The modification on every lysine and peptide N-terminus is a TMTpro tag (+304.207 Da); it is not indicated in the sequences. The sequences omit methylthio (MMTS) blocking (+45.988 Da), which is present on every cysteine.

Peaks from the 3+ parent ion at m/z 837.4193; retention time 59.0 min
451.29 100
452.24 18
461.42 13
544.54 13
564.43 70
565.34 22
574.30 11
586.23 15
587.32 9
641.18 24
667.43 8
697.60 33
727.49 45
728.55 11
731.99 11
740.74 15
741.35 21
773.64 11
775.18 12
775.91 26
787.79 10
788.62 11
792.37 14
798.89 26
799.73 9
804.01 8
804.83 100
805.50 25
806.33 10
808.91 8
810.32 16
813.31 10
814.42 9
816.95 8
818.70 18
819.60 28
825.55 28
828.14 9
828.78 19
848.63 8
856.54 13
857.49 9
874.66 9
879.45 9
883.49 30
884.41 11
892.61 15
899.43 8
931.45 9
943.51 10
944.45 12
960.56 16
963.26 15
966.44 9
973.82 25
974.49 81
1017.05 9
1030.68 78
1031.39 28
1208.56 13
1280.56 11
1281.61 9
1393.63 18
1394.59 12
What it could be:
1) DNQESSDAELSSSEYIK 0.99
Mods: only the fixed ones
Formula: C93[13C]14H170N22[15N]4O42
Calculated monoisotopic mass: 2509.2317 Da
Mass error: +1.7 ppm
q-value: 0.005
Protein's organism: Homo sapiens
Neutral mass: 2509.236 Da
Peaks accounted for: 451.29: y1; 452.24: y1 isotope; 564.43: y2; 565.34: y2 isotope; 697.60: b10^2+; 727.49: y3; 728.55: y3 isotope; 731.99: b11-18^2+; 773.64: y11^2+; 816.95: y12^2+; 828.14: b13^2+; 856.54: y4; 857.49: y4 isotope; 883.49: b14-18^2+; 892.61: b14^2+; 943.51: y5; 1030.68: y6 or b16^2+; 1280.56: b9; 1281.61: b9 isotope; 1393.63: b10; 1394.59: b10 isotope

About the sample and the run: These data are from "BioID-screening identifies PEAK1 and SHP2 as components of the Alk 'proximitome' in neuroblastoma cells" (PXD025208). The biological material was derived from Homo sapiens. Streptavidin pull-down of biotinylated proteins, on-bead LysC/trypsin digestion, TMTpro 16-plex labelling, high-pH reversed-phase fractionation into 5 fractions; nanoLC C18 on Orbitrap Fusion Lumos, SPS-MS3 reporter quantitation. The sample: strain: neuroblastoma cell line expressing inducible ALK-BirA*; material: cells; extract: streptavidin pull-down of biotinylated proteins. The digestion used trypsin. Measured on Orbitrap Fusion Lumos (CID). Fragment masses are of low resolution, good to about 0.5 m/z.